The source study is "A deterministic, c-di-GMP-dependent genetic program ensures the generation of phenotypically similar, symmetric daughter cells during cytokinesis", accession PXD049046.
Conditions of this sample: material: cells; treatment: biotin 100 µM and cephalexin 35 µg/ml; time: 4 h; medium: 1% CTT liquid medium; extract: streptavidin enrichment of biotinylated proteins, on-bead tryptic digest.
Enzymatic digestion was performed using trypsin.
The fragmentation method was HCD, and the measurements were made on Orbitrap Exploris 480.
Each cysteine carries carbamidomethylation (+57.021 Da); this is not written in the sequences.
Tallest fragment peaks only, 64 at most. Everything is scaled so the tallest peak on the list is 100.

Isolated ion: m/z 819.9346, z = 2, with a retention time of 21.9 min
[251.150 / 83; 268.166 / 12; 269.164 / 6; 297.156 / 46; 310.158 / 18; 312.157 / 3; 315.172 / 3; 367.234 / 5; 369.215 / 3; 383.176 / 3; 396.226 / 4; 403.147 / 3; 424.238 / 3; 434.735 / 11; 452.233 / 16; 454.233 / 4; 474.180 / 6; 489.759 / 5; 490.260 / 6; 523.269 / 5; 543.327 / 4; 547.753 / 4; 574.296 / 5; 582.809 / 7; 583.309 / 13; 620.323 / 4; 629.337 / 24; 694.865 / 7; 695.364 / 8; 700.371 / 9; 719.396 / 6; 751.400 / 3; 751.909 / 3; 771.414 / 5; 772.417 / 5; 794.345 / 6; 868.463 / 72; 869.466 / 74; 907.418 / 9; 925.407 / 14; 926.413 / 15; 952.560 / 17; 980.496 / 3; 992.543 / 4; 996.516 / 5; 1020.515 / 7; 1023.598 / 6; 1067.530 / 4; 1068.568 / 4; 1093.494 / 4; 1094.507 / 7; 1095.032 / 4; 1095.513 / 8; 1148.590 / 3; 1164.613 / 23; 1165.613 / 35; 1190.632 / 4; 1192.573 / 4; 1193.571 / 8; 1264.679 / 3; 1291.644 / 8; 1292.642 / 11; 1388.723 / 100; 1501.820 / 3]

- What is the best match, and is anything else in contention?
  HLPTGIIITCQTER - confident

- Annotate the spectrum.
  794.345 is y6, 907.418 is y7, 1020.515 is y8, 1190.632 is y10, 1291.644 is y11, 1388.723 is y12, 694.865 is y12(2+), 1501.820 is y13, 751.400 is y13(2+), 251.150 is b2, 369.215 is int. LPTG, 695.364 is y12(2+) isotope, 1292.642 is y11 isotope

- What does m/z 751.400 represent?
  m/z 751.400 is y13(2+): the last 13 residues (LPTGIIITCQTER), charge 2+.

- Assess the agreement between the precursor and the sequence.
  The computed m/z is 819.9352; the error is therefore -0.8 ppm.

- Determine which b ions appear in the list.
  b2.

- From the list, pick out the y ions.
  y6, y7, y8, y10, y11, y12 and y13.